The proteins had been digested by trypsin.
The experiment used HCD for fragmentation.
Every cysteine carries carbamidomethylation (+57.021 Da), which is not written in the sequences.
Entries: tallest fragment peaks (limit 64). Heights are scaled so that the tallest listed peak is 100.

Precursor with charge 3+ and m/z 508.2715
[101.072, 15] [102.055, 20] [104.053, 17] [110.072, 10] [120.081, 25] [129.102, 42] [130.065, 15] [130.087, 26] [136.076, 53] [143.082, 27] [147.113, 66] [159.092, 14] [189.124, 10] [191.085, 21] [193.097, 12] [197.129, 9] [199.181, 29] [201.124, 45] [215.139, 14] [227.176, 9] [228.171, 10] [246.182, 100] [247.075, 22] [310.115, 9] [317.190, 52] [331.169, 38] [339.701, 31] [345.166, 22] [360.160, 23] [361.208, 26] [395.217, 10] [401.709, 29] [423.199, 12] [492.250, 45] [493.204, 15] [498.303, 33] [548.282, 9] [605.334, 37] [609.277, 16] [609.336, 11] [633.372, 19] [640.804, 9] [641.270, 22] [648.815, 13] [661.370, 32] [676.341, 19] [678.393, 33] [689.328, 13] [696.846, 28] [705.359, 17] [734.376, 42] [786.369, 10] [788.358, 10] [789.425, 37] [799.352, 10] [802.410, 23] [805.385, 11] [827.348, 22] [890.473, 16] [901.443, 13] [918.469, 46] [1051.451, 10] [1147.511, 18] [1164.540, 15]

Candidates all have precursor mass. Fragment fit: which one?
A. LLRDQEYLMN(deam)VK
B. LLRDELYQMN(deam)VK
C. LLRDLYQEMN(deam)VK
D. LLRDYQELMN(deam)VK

Choice D (LLRDYQELMN(deam)VK).

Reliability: very high
Ion assignments: 101.072 is immonium Q, 102.055 is immonium E, 104.053 is immonium M, 129.102 is y1-H2O, 130.087 is y1-NH3, 136.076 is immonium Y, 147.113 is y1, 199.181 is a2, 227.176 is b2, 228.171 is y2-H2O, 246.182 is y2, 247.075 is internal MN(deam), 360.160 is internal LMN(deam), 361.208 is y3, 395.217 is b6++, 492.250 is y4, 498.303 is b4, 548.282 is internal LRDY, 605.334 is y5, 633.372 is a5, 648.815 is y10++, 661.370 is b5, 696.846 is y11-NH3++, 705.359 is y11++, 734.376 is y6, 789.425 is b6, 890.473 is a7, 901.443 is b7-NH3, 918.469 is b7